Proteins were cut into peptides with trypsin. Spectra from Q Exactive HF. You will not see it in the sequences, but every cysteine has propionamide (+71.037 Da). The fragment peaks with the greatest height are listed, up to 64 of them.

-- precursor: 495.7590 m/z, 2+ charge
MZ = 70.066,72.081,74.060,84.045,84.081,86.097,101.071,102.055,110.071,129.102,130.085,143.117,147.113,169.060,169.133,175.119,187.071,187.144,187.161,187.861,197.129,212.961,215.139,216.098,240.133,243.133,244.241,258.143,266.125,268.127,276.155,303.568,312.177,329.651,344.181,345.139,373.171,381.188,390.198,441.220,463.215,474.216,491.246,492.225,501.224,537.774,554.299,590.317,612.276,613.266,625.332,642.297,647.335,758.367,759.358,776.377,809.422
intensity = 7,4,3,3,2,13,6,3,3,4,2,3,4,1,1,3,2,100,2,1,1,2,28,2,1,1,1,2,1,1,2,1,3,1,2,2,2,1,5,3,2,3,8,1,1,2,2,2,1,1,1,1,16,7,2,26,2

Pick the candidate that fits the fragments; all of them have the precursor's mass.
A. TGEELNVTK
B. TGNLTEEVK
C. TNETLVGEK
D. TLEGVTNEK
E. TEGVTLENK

Pick D, TLEGVTNEK.

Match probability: 0.99
Interpreted peaks: {"y1": 147.113, "y2": 276.155, "y3": 390.198, "y4": 491.246, "y5": 590.317, "y6": 647.335, "y7": 776.377, "b2": 215.139, "b3": 344.181, "y1-18": 129.102, "y1-17": 130.085, "y2-18": 258.143, "y3-17": 373.171, "y4-17": 474.216, "y7-18": 758.367, "y7-17": 759.358, "b2-18": 197.129, "a1": 74.060, "a2": 187.144, "int. EG-18": 169.060, "int. EG": 187.071, "int. TN": 216.098, "int. LE": 243.133, "int. TNE": 345.139, "imm(V)": 72.081, "imm(E-18)": 84.045, "imm(K-17)": 84.081, "imm(L/I)": 86.097, "imm(E)": 102.055}